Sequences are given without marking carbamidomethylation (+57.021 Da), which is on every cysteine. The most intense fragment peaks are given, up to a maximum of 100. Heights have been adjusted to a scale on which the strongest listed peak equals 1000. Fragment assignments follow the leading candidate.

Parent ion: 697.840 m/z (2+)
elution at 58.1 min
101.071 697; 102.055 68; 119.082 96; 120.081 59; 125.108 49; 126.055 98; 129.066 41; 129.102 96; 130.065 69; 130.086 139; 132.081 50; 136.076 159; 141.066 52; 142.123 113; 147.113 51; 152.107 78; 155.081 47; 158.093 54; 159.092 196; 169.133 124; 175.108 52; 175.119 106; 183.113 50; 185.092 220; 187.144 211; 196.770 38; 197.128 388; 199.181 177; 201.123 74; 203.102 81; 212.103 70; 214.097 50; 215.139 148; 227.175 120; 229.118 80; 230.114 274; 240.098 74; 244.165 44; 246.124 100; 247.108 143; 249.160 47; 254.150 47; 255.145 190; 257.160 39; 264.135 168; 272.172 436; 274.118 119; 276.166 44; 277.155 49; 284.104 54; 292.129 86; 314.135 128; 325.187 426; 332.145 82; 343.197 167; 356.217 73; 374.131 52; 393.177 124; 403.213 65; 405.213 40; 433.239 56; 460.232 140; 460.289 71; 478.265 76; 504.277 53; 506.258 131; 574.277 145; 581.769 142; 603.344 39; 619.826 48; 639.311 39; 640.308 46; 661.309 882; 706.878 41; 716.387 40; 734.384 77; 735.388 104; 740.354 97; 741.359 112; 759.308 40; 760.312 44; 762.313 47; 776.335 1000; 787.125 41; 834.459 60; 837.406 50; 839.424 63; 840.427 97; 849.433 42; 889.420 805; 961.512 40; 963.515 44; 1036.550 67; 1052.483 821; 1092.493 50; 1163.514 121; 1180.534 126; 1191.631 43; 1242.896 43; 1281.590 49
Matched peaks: [(175.119, "y1"), (272.172, "y2"), (403.213, "y3"), (460.232, "y4"), (574.277, "y5"), (661.309, "y6"), (776.335, "y7"), (889.420, "y8"), (1052.483, "y9"), (1180.534, "y10"), (1281.590, "y11"), (215.139, "b2"), (343.197, "b3"), (506.258, "b4"), (158.093, "y1-NH3"), (255.145, "y2-NH3"), (759.308, "y7-NH3"), (1163.514, "y10-NH3"), (581.769, "y10-H2O²⁺"), (197.128, "b2-H2O"), (325.187, "b3-H2O"), (187.144, "a2"), (478.265, "a4"), (201.123, "internal ID-CO"), (212.103, "internal TQ-H2O"), (229.118, "internal ID"), (230.114, "internal TQ"), (249.160, "internal YI-CO"), (264.135, "internal QY-CO"), (277.155, "internal YI"), (292.129, "internal QY"), (374.131, "internal DSNG"), (393.177, "internal TQY"), (405.213, "internal QYI"), (101.071, "imm(Q)"), (136.076, "imm(Y)")]
Top hit: LTQYIDSNGMPR [99%]
Chemical formula: C59H95N17O20S
Monoisotopic mass: 1393.6660 Da
Explained intensity: 65%
Taxon: Dicentrarchus labrax
Residues whose order the peaks leave open: none
Further peaks fit a co-eluting peptide: TTEVQVMVASAQK, charge 2, m/z 696.36; its peaks: y1 147.113, b2 203.102, b3 332.145, y4 433.239, y5 504.277, y6 603.344, y7 734.384, y9 961.512

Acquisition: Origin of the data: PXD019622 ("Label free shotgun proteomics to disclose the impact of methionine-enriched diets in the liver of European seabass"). The sample originates from Dicentrarchus labrax. Conditions of this sample: material: liver; time: 85 days of feeding. Proteins were digested with trypsin. Spectra were acquired on Q Exactive.